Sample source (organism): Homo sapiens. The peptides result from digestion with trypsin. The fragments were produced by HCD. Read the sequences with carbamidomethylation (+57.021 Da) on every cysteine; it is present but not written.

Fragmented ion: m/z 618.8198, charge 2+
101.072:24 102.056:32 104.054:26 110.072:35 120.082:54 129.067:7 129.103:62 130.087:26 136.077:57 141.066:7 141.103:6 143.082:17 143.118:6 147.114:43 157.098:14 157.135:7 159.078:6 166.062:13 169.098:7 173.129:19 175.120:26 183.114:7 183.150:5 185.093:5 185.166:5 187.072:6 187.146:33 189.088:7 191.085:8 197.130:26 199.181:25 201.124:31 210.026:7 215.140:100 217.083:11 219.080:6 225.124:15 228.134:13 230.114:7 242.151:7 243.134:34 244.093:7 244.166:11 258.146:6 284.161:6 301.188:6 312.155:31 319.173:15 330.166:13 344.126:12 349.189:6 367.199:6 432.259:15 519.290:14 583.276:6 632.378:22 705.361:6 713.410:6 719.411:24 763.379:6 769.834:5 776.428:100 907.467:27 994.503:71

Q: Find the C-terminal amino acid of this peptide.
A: Residue: arginine (R).

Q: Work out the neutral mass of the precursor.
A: It comes to 1235.625 Da, via (m/z − 1.00728) × 2.

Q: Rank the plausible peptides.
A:
1. ELSMGSSLLSGR, 99%

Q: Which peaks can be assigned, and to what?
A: 175.120: y1+; 319.173: y3+; 432.259: y4+; 632.378: y6+; 719.411: y7+; 776.428: y8+; 907.467: y9+; 994.503: y10+; 243.134: b2+; 330.166: b3+; 225.124: b2-H2O+; 312.155: b3-H2O+; 102.056: a1+; 215.140: a2+; 173.129: internal LS-CO; 183.114: internal LS-H2O; 191.085: internal SM-CO; 201.124: internal LS; 219.080: internal SM; 258.146: internal LSG; 104.054: M immonium

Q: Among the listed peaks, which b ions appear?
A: b2 and b3.

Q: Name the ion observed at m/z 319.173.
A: For m/z 319.173, the assignment is y3+: the last 3 residues (SGR), charge 1+.